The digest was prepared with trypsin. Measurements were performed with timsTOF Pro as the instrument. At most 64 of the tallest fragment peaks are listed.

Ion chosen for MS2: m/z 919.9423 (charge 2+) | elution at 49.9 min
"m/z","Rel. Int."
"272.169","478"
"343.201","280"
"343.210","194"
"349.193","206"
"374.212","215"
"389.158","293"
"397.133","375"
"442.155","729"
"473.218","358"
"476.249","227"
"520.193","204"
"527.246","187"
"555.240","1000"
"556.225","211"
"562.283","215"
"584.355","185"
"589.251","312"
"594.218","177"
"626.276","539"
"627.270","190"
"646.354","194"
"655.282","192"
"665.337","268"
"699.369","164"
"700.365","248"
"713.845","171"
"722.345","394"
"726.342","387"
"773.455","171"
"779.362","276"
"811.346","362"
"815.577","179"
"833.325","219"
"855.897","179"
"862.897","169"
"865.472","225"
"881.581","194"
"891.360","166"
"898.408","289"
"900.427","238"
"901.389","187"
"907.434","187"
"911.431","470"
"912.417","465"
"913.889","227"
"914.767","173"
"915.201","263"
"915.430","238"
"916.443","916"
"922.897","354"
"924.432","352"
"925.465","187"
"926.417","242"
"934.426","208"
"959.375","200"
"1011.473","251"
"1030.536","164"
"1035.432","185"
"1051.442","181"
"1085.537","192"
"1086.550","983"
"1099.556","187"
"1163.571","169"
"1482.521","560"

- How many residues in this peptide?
  Its length is 16 residues.

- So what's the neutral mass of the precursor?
  Take the m/z, subtract 1.00728, multiply what remains by 2, and you get 1837.870 Da.

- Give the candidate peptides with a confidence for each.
  DYYIAQGLSEDQLAPR [99%]

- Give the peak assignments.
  {"y2": 272.169, "y3": 343.210, "b3": 442.155, "int YIAQ": 476.249, "a4": 527.246, "b4": 555.240, "y5": 584.355, "b5": 626.276, "y6": 699.369, "b7": 811.346, "y8-17": 898.408, "b8-17": 907.434, "parent-17(2+)": 911.431, "y8": 915.430, "b8": 924.432, "b9": 1011.473, "y10": 1085.537}